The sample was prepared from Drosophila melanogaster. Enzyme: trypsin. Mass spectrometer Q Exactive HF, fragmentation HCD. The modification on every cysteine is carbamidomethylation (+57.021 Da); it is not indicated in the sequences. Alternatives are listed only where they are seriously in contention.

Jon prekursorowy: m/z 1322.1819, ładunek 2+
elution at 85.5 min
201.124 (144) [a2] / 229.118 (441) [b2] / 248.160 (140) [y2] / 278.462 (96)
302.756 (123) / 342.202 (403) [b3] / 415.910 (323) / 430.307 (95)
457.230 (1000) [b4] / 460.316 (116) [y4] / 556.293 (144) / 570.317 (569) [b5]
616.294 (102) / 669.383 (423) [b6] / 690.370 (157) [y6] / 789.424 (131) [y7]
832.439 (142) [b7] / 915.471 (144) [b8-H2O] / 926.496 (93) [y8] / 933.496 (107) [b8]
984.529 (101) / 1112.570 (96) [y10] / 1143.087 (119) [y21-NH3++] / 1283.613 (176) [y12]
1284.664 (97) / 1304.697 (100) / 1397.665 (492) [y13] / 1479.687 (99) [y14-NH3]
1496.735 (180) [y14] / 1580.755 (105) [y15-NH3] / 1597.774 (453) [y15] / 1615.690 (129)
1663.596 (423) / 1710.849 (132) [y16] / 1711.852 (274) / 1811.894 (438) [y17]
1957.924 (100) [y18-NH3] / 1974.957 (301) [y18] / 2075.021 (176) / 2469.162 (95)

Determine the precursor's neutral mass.
2642.349 Da. Working: subtract the proton mass 1.00728 from the m/z, then multiply by 2.

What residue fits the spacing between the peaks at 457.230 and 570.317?
Gap of 113.087 observed, consistent with residue mass 113.084 for leucine or isoleucine (L/I).

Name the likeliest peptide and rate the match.
DLLDIVYTLTVNGNGEHVDDVLTK (firm, 99%)

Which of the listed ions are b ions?
b2, b3, b4, b5, b6, b7 and b8.

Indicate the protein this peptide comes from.
Leucine-rich PPR motif-containing protein, mitochondrial (bsf, Q9VJ86), residues 282 to 305.

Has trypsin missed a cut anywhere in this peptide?
Missed sites: 0.